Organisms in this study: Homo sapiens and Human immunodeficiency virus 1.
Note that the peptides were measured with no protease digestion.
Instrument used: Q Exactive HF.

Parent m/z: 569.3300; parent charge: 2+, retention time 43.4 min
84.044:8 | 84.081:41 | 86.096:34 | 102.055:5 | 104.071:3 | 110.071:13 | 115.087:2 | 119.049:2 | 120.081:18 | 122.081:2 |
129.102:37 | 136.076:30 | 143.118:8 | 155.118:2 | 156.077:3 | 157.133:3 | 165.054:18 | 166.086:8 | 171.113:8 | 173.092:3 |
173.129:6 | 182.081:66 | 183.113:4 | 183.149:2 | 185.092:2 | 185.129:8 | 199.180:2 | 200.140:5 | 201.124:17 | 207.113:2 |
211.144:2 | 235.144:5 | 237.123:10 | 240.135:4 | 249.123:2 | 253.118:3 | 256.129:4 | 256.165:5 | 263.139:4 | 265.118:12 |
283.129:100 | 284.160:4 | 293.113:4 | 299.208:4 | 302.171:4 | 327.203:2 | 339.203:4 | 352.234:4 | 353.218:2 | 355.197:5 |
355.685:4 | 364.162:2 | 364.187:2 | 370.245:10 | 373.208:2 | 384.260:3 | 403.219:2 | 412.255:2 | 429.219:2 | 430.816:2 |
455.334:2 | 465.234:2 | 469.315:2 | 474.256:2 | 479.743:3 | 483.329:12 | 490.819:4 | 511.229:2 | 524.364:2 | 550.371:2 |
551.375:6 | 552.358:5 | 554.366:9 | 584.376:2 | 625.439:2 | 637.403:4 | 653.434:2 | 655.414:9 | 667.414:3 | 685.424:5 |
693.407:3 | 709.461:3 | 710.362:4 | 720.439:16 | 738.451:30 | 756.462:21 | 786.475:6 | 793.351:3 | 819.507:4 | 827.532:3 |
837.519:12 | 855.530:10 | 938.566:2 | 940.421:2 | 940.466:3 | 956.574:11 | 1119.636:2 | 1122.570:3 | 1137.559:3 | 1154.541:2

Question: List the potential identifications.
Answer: VAKAIATTVTY - 99%

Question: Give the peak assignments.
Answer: 84.081: immonium K-NH3; 86.096: immonium L/I; 136.076: immonium Y; 143.118: a2; 157.133: internal-AI-CO; 171.113: b2; 173.092: internal-AT; 173.129: internal-TV-CO; 182.081: y1; 183.113: internal-TV-H2O; 185.129: internal-AI; 200.140: internal-AK; 201.124: internal-TV; 256.165: internal-AIA; 265.118: y2-H2O; 283.129: y2; 284.160: internal-TTV-H2O; 299.208: b3; 302.171: internal-TTV; 352.234: b4-H2O; 353.218: b4-NH3; 364.187: y3-H2O; 370.245: b4; 373.208: internal-ATTV; 384.260: internal-AKAI; 403.219: internal-TTVT; 455.334: a5; 465.234: y4-H2O; 483.329: b5; 554.366: b6; 637.403: b7-H2O; 655.414: b7; 738.451: b8-H2O; 756.462: b8; 827.532: a9; 837.519: b9-H2O; 855.530: b9; 938.566: b10-H2O; 956.574: b10